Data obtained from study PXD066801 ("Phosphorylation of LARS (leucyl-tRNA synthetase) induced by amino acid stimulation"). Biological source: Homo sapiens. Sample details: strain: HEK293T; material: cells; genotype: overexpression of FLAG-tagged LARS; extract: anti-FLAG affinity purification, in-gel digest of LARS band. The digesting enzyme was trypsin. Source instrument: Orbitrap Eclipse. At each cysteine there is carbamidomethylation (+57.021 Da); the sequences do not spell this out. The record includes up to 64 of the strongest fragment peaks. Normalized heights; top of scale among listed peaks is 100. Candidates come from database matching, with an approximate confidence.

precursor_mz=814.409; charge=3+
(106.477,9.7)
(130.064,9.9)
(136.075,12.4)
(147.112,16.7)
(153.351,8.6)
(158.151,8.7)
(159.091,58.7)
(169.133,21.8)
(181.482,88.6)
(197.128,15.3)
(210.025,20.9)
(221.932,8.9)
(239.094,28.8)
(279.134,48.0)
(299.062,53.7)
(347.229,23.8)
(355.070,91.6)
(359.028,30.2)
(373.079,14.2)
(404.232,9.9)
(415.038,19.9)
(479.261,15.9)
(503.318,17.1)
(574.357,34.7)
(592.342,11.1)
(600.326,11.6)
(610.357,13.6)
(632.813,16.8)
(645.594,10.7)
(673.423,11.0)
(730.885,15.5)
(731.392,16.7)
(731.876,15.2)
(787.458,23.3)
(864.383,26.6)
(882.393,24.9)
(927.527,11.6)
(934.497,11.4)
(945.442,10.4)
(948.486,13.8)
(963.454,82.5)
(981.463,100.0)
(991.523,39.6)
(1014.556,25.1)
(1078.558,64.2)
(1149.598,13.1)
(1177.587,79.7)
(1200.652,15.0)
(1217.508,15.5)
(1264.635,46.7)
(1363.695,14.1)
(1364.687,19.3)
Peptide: VLGEHGDSSVPVWSGM[+15.9949]NVAGVSLK
Estimated confidence: confident, 99%
Close rivals: none close
Modifications: oxidation on M16
Elemental formula: C106H169N29O35S
Share of listed intensity explained: 57%
Cleavages seen: 13 of 23
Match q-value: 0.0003
Taxon: Homo sapiens
Observed mass: 2440.205 Da
Specificity: one end was not made by the enzyme
What each peak is:
- 147.112: y_1
- 159.091: imm. W
- 169.133: int. VP-CO
- 197.128: int. VP
- 347.229: y_3
- 503.318: y_5
- 574.357: y_6
- 632.813: y_12++
- 673.423: y_7
- 730.885: y_14++
- 731.392: y_14++ iso1
- 787.458: y_8
- 864.383: b_9-H2O
- 882.393: b_9
- 927.527: y_10-CH4SO
- 934.497: y_9
- 963.454: b_10-H2O
- 981.463: b_10
- 991.523: y_10
- 1014.556: y_11-CH4SO
- 1078.558: y_11
- 1177.587: b_12
- 1264.635: y_12
- 1363.695: y_13
- 1364.687: y_13 iso1